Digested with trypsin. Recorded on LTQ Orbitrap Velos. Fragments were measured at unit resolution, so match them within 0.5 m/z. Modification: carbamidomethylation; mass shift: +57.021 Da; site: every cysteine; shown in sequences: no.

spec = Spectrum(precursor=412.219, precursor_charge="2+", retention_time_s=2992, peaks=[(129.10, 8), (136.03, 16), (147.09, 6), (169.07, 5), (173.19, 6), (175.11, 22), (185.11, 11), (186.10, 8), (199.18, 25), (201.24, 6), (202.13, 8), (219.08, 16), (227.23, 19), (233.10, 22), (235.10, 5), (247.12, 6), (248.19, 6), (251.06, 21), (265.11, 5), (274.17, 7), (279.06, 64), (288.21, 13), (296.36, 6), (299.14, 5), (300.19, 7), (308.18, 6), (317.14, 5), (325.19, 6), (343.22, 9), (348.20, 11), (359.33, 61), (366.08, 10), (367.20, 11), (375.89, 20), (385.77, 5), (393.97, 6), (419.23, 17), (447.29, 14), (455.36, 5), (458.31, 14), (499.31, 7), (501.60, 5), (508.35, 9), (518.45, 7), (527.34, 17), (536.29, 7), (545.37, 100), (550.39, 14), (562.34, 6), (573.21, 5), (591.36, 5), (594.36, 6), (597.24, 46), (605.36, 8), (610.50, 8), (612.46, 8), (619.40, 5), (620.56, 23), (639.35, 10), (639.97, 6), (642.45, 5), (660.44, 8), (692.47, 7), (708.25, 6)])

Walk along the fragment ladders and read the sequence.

The precursor sits at m/z 412.219 with charge 2+, so the neutral mass is 822.423 Da.

y ladder as read from the C-terminus, with water plus a proton (19.018) as the base:
y1 175.11: +156.09 = R
y2 288.21: +113.10 = L/I
y3 359.33: +71.12 = A
y4 458.31: +98.98 = V
y5 545.37: +87.06 = S
y6 660.44: +115.07 = D
From the last y ion to the intact peptide (MH+): 162.99 = Y

From the N-terminus, the b series, with one proton (1.007) as its origin:
b2 279.06: +278.05 = a gap that could be D + Y, or F + M, or M + M(+15.99)
b3 366.08: +87.02 = S
b5 536.29: +170.21 = a gap that could be A + V, or G + L/I
End of the b ladder to MH+ - H2O: 269.13 = a gap that could be L/I + R

The match is the peptide YDSVALR. Its calculated mass is 822.424 Da. The steps do not tell L from I, so the letters chosen there are not shown by the ladders.

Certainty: 0.90
Fragment matches: 175.11 [y1] | 288.21 [y2] | 359.33 [y3] | 458.31 [y4] | 545.37 [y5] | 660.44 [y6] | 279.06 [b2] | 366.08 [b3] | 536.29 [b5] | 527.34 [y5-H2O] | 642.45 [y6-H2O] | 348.20 [b3-H2O] | 251.06 [a2]